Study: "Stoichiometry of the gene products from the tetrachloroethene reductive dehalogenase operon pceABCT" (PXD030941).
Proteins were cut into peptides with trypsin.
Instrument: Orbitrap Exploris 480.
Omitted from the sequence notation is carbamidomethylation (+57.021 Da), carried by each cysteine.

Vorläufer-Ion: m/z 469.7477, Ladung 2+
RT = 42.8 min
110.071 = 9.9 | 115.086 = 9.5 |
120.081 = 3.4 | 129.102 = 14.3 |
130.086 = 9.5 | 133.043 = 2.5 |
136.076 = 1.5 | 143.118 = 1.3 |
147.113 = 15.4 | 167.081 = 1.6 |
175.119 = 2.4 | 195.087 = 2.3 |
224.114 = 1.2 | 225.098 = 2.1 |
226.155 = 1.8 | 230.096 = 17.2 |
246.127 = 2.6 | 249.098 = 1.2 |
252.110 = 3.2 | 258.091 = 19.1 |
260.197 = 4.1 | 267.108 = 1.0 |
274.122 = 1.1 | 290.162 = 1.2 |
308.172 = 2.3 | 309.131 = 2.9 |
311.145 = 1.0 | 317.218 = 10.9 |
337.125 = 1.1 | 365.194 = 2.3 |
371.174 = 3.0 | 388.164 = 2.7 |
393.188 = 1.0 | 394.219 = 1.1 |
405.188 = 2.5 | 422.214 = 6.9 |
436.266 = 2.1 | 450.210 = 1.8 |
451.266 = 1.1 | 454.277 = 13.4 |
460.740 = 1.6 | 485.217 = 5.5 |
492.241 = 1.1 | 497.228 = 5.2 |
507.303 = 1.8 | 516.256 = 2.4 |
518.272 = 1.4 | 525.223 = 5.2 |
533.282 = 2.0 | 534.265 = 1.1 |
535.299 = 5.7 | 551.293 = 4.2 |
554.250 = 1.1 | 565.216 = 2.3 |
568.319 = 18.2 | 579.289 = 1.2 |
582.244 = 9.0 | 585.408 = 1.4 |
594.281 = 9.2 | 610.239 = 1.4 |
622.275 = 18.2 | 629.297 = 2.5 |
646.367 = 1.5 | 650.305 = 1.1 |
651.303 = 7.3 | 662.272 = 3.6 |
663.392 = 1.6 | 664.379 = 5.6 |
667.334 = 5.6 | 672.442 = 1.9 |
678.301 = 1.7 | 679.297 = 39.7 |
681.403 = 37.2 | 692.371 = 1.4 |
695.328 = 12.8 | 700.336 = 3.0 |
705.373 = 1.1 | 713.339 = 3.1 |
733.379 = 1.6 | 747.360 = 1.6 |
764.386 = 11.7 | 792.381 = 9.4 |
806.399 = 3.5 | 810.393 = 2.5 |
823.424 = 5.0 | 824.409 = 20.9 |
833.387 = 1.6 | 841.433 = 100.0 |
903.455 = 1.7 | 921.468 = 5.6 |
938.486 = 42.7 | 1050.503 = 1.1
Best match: PCINHGLK, confident
Modified residues: only the fixed ones; Formula: C40H67N13O11S; Theoretical neutral mass: 937.4804 Da; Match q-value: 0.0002; Neutral mass: 937.481 Da; Peptide ends: one end was not made by the enzyme
Marked peaks:
110.071 immonium H
129.102 y_1-H2O
130.086 y_1-NH3
133.043 immonium C(cam)
147.113 y_1
195.087 int HG
224.114 int NH-CO
230.096 a_2
246.127 int CI-CO
252.110 int NH
258.091 b_2
260.197 y_2
274.122 int CI
308.172 int HGL
309.131 int NHG
317.218 y_3
365.194 int INH
371.174 b_3
388.164 int CIN
422.214 int INHG
436.266 y_4-H2O
454.277 y_4
460.740 precursor-H2O(2+)
485.217 b_4
525.223 int CINH
551.293 y_5-NH3
568.319 y_5
594.281 a_5
622.275 b_5
651.303 a_6
662.272 b_6-NH3
664.379 y_6-NH3
679.297 b_6
681.403 y_6
764.386 a_7
792.381 b_7
824.409 y_7-NH3
841.433 y_7
938.486 precursor